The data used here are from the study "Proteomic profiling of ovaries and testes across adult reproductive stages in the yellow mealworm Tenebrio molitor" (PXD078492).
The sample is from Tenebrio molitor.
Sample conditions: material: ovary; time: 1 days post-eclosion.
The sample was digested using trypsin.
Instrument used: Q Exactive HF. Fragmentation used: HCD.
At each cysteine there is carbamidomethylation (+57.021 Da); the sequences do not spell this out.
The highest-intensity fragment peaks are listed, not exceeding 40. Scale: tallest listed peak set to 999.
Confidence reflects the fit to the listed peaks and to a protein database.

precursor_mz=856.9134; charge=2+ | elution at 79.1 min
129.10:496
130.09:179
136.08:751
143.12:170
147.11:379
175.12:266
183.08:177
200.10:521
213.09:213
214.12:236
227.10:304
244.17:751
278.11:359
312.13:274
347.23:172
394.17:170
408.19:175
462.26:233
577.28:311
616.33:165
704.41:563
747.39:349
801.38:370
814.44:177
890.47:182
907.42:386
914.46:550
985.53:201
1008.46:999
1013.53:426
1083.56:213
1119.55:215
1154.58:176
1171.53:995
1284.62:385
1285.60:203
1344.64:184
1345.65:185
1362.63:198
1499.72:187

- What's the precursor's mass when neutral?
  From (m/z − 1.00728) × 2 we get 1711.812 Da.

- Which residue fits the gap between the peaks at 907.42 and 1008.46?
  The residue mass of threonine (T) is 101.05, which matches the gap of 101.04.

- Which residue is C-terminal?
  Lysine [K].

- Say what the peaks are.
  y1-H2O 129.10
y1-NH3 130.09
imm Y 136.08
y1 147.11
b2 214.12
y3 347.23
y4 462.26
y5 577.28
y7 747.39
y8 907.42
y9 1008.46
y10 1171.53
y11 1284.62
y14 1499.72

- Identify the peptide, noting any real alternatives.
  VNGGTLYTCGIDDSLK - 99%

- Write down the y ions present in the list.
  y1, y3, y4, y5, y7, y8, y9, y10, y11 and y14.

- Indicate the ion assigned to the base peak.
  The ion at m/z 1008.46 is y9, corresponding to the last 9 residues (TCGIDDSLK), charge 1+.

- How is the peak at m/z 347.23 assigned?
  The ion observed at m/z 347.23 is y3. It represents the last 3 residues (SLK), charge 1+.